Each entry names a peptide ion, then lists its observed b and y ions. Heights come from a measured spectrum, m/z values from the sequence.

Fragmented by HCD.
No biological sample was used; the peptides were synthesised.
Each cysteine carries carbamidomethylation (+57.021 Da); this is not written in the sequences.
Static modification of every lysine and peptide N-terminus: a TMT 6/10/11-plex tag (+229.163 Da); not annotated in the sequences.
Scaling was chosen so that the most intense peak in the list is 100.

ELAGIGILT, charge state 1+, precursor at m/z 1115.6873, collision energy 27
996.629, 95 b8 | 883.545, 100 b7 | 770.461, 46 b6 | 757.482, 3 y8 | 713.440, 77 b5 | 644.398, 1 y7 | 600.355, 29 b4 | 543.334, 34 b3
472.297, 18 b2 | 359.213, 10 b1

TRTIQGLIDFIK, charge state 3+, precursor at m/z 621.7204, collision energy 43
1374.794, 2 b10 | 1227.726, 15 b9 | 1112.699, 2 b8 | 1034.645, 3 y7 | 999.615, 11 b7 | 977.623, 1 y6 | 886.531, 15 b6 | 864.539, 12 y5
829.509, 3 b5 | 751.455, 48 y4 | 744.443, 2 b11++ | 701.451, 5 b4 | 687.901, 11 b10++ | 636.428, 54 y3 | 614.367, 100 b9++ | 588.367, 3 b3
556.853, 10 b8++ | 517.826, 1 y7++ | 500.311, 37 b7++ | 489.360, 46 y2 | 487.319, 8 b2 | 443.769, 47 b6++ | 415.258, 14 b5++ | 376.276, 95 y1
351.229, 3 b4++ | 331.218, 2 b1 | 294.687, 7 b3++ | 244.163, 7 b2++

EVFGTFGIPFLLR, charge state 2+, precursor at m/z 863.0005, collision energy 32
1550.882, 13 b12 | 1437.798, 8 b11 | 1366.788, 57 y12 | 1324.714, 12 b10 | 1267.720, 77 y11 | 1120.651, 59 y10 | 1080.593, 100 b8 | 1063.630, 18 y9
967.509, 60 b7 | 962.582, 25 y8 | 910.487, 18 b6 | 815.514, 24 y7 | 763.419, 23 b5 | 758.492, 5 y6 | 662.371, 15 b4 | 645.408, 47 y5
605.350, 43 b3 | 548.355, 2 y4 | 458.281, 76 b2 | 401.287, 3 y3 | 359.213, 100 b1 | 288.203, 6 y2 | 175.119, 53 y1

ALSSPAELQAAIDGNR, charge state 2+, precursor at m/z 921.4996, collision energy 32
1541.792, 11 y15 | 1496.816, 17 b13 | 1428.708, 20 y14 | 1381.789, 4 b12 | 1341.676, 12 y13 | 1268.705, 6 b11 | 1254.644, 31 y12 | 1197.668, 7 b10
1157.591, 3 y11 | 1126.631, 10 b9 | 1086.554, 4 y10 | 998.572, 10 b8 | 957.511, 13 y9 | 885.488, 25 b7 | 844.427, 5 y8 | 756.445, 10 b6
716.369, 7 y7 | 645.331, 6 y6 | 588.355, 31 b4 | 574.294, 4 y5 | 501.323, 27 b3 | 461.210, 7 y4 | 414.291, 33 b2 | 346.183, 100 y3
301.207, 43 b1 | 289.162, 1 y2 | 175.119, 14 y1

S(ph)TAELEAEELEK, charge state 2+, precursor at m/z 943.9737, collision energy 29
1511.672, 9 b11 | 1490.779, 22 y11 | 1389.731, 21 y10 | 1318.694, 20 y9 | 1269.545, 9 b9 | 1189.651, 41 y8 | 1140.502, 11 b8 | 1076.567, 31 y7
1011.460, 8 b7 | 947.525, 58 y6 | 940.423, 22 b6 | 876.488, 32 y5 | 811.380, 22 b5 | 747.445, 35 y4 | 698.296, 33 b4 | 569.253, 18 b3
505.318, 35 y2 | 498.216, 6 b2 | 397.169, 42 b1 | 376.276, 100 y1

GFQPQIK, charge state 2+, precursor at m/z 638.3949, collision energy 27
900.514, 14 b6 | 842.530, 9 y5 | 787.430, 6 b5 | 714.471, 100 y4 | 617.418, 5 y3 | 562.319, 89 b3 | 489.360, 11 y2 | 434.260, 27 b2
376.276, 48 y1 | 357.739, 4 y4++ | 287.192, 11 b1

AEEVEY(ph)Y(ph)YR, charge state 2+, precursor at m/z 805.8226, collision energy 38
1436.526, 15 b8 | 1273.463, 15 b7 | 1052.353, 18 y6 | 1030.433, 36 b6 | 953.284, 4 y5 | 824.242, 26 y4 | 787.404, 83 b5 | 658.361, 45 b4
591.201, 3 y7++ | 581.212, 8 y3 | 559.292, 79 b3 | 430.250, 51 b2 | 338.182, 17 y2 | 301.207, 59 b1 | 175.119, 100 y1

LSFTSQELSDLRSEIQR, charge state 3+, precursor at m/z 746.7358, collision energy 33
1337.679, 26 b10 | 1135.620, 4 b8 | 1032.544, 17 b16++ | 1022.536, 19 b7 | 968.515, 6 b15++ | 948.477, 21 y16++ | 911.973, 13 b14++ | 904.961, 6 y15++
901.521, 6 y7 | 893.493, 9 b6 | 831.426, 4 y14++ | 803.936, 2 b12++ | 780.902, 2 y13++ | 765.434, 11 b5 | 678.402, 13 b4 | 632.336, 13 y5
608.836, 15 y10++ | 577.355, 11 b3 | 508.778, 2 y8++ | 451.264, 100 y7++ | 430.286, 9 b2 | 416.262, 9 y3 | 394.722, 2 y6++ | 343.254, 13 b1
303.178, 2 y2 | 175.119, 23 y1

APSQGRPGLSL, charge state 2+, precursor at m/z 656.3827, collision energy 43
1093.632, 2 b9 | 1011.558, 43 y10 | 980.547, 2 b8 | 914.505, 10 y9 | 827.473, 5 y8 | 826.473, 1 b6 | 699.415, 8 y7 | 670.372, 12 b5
613.351, 17 b4 | 590.835, 4 b10++ | 547.319, 2 b9++ | 490.777, 2 b8++ | 486.292, 42 y5 | 485.292, 17 b3 | 414.240, 6 y8++ | 413.740, 18 b6++
398.260, 6 b2 | 389.239, 1 y4 | 332.218, 2 y3 | 301.207, 100 b1 | 219.134, 19 y2 | 132.102, 6 y1

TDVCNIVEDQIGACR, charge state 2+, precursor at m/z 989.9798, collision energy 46
1533.715, 3 y13 | 1434.646, 1 y12 | 1275.609, 4 b9 | 1274.616, 2 y11 | 1160.573, 4 y10 | 1047.489, 6 y9 | 1031.539, 4 b7 | 948.420, 3 y8
932.471, 14 b6 | 819.378, 63 y7 | 705.344, 30 b4 | 704.351, 46 y6 | 576.292, 8 y5 | 545.313, 25 b3 | 463.208, 12 y4 | 446.245, 100 b2
406.187, 4 y3 | 335.150, 6 y2 | 331.218, 14 b1 | 175.119, 21 y1

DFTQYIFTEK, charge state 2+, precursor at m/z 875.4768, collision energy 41
1405.756, 2 y9 | 1258.688, 1 y8 | 1245.635, 2 b8 | 1157.640, 2 y7 | 1144.588, 7 b7 | 1029.582, 10 y6 | 997.519, 21 b6 | 884.435, 66 b5
866.518, 15 y5 | 753.434, 38 y4 | 721.372, 96 b4 | 606.366, 31 y3 | 593.313, 48 b3 | 505.318, 23 y2 | 492.266, 43 b2 | 376.276, 51 y1
345.197, 100 b1

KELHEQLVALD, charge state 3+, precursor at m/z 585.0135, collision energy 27
810.498, 1 b10++ | 753.956, 100 b9++ | 718.437, 68 b8++ | 668.903, 75 b7++ | 612.361, 49 b6++ | 548.332, 14 b5++ | 483.810, 8 b4++ | 417.234, 1 y4
318.166, 7 y3 | 247.129, 32 y2 | 134.045, 6 y1

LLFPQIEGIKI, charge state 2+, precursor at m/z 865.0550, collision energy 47
1127.666, 1 b8 | 1126.703, 3 y8 | 901.592, 3 y6 | 828.518, 4 b5 | 788.508, 6 y5 | 659.465, 10 y4 | 603.407, 18 b3 | 602.444, 2 y3
489.360, 17 y2 | 456.338, 52 b2 | 343.254, 100 b1

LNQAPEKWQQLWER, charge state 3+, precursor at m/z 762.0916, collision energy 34
1055.578, 20 b13++ | 971.510, 40 y13++ | 898.017, 40 b11++ | 850.460, 20 y11++ | 841.475, 40 b10++ | 814.941, 60 y10++ | 777.446, 40 b9++ | 713.416, 20 b8++
701.893, 40 y8++ | 656.393, 60 b4 | 620.377, 40 b7++ | 585.356, 60 b3 | 457.297, 20 b2 | 343.254, 60 b1 | 175.119, 100 y1